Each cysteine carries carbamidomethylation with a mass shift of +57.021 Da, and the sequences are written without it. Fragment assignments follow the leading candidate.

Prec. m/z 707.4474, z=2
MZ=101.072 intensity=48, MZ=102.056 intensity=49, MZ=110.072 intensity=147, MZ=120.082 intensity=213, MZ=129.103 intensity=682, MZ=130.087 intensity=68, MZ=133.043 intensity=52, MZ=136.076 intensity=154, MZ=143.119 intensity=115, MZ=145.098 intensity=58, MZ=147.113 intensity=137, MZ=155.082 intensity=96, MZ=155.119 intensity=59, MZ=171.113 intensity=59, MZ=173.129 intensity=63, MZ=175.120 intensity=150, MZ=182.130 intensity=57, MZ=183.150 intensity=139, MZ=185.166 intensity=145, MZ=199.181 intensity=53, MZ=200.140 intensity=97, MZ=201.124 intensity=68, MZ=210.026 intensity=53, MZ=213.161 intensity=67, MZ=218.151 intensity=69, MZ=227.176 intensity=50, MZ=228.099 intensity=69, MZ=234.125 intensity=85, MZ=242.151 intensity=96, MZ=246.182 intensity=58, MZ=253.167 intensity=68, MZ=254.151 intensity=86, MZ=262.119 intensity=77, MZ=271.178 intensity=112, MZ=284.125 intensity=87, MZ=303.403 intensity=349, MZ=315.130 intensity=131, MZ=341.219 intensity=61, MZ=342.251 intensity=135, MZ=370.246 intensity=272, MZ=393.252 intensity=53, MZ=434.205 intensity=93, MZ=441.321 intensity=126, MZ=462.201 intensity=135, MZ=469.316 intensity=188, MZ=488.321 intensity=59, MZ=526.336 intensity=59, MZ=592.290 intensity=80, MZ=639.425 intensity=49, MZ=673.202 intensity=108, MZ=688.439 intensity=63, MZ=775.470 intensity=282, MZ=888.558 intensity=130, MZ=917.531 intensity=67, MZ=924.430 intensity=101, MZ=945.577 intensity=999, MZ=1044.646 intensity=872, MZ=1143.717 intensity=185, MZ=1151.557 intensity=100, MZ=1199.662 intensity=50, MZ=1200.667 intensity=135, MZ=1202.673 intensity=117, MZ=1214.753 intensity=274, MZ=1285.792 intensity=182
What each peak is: {"y1 +R": 175.120, "y4 +ILS": 488.321, "y6 +TV": 688.439, "y7 +S": 775.470, "y8 +I": 888.558, "y9 +G": 945.577, "y10 +V": 1044.646, "y11 +V": 1143.717, "y12 +A": 1214.753, "y13 +A": 1285.792, "b2 +KA": 200.140, "b3 +A": 271.178, "b4 +V": 370.246, "b5 +V": 469.316, "b6 +G": 526.336, "b7 +I": 639.425, "b2-H2O": 182.130, "b3-H2O": 253.167, "b3-NH3": 254.151, "a4": 342.251, "a5": 441.321, "int. AV-CO": 143.119, "int. AV": 171.113, "int. IS-CO": 173.129, "int. VI-CO": 185.166, "int. IL-CO": 199.181, "int. IS": 201.124, "int. VI": 213.161, "int. IL": 227.176, "int. AAV": 242.151, "int. AAVV": 341.219}
Possible identities:
1. KAAVVGISTVILSR (confident, 99%)
Formula: C63H116N18O18
Precursor mass error: +6.2 ppm
Intensity explained: 57%
Cleavages seen: 10 of 13
Source protein: Sideroflexin-1-3 (Sfxn1-3, Q9VN13)
Protein positions: 219-232
Protein's organism: Drosophila melanogaster
Measured neutral mass: 1412.880 Da

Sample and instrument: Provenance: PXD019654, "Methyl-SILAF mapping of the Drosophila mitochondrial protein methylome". Biological source: Drosophila melanogaster. Larvae grown on holidic food with light or isotope-labelled serine; total larval proteins reduced, alkylated, trypsin-digested, desalted on C18; LC-MS/MS on Q Exactive HF. Digested with trypsin. Ion dissociation was performed by HCD.